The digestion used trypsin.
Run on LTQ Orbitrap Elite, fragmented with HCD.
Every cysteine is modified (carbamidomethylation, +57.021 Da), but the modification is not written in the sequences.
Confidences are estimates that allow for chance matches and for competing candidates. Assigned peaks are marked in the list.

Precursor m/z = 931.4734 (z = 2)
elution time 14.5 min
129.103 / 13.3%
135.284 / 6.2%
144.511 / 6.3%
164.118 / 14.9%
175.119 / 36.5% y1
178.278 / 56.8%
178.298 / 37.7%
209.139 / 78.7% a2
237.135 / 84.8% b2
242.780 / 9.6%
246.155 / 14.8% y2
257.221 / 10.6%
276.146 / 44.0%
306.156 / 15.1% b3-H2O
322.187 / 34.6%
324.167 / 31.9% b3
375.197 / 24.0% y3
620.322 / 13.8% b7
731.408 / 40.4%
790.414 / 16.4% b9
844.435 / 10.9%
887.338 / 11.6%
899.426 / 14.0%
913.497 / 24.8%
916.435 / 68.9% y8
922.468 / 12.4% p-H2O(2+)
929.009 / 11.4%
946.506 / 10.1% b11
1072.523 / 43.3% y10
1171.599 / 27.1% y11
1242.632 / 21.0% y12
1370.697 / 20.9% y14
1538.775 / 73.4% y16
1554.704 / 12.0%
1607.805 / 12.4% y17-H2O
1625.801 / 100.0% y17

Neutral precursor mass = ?
The value is 1860.932 Da, the product of (m/z − 1.00728) and 2.

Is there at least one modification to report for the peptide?
Negative.

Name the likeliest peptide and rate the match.
HVSPAGAAVGVPLSEDEAR (confidence 0.99)

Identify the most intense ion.
m/z 1625.801 is assigned as y17, that is, the last 17 residues (SPAGAAVGVPLSEDEAR), charge 1+.

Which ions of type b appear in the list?
b2, b3, b7, b9 and b11.

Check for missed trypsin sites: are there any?
Zero missed sites.

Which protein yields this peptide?
Bifunctional purine biosynthesis protein ATIC (Atic, Q9CWJ9), residues 267 to 285.